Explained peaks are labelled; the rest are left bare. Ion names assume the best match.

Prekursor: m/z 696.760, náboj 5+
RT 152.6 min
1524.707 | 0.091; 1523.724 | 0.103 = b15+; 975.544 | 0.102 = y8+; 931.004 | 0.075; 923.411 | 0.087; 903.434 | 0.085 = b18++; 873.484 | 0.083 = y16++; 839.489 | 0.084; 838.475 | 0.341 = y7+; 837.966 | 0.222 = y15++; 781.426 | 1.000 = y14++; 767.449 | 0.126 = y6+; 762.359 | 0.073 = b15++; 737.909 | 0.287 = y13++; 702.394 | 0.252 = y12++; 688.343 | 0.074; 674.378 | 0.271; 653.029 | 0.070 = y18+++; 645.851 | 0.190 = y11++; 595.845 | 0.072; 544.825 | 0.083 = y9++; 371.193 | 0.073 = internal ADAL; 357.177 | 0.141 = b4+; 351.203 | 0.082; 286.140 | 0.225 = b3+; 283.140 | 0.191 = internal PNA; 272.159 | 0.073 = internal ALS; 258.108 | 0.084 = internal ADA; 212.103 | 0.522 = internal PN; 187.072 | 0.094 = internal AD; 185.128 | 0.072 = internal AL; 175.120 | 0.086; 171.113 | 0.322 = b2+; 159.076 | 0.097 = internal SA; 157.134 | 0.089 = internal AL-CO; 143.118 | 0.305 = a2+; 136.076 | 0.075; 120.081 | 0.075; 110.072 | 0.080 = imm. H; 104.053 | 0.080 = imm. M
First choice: VADALTNAVAHVDDMPNALSALSDLHAHKLRVD - probable
Mods: none
Chemical formula: C149H243N45O49S
Protein match: Hemoglobin subunit alpha (HBA1, P69905)
Measured neutral mass: 3478.764 Da

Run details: Origin (species): Homo sapiens. The sample: material: formalin-fixed paraffin-embedded tumor tissue; clinical group: diffuse large B-cell lymphoma; mixed: patient tumor and super-SILAC cell line standard; extract: tryptic peptides, strong anion exchange fractionation. Precursor fragmentation: HCD.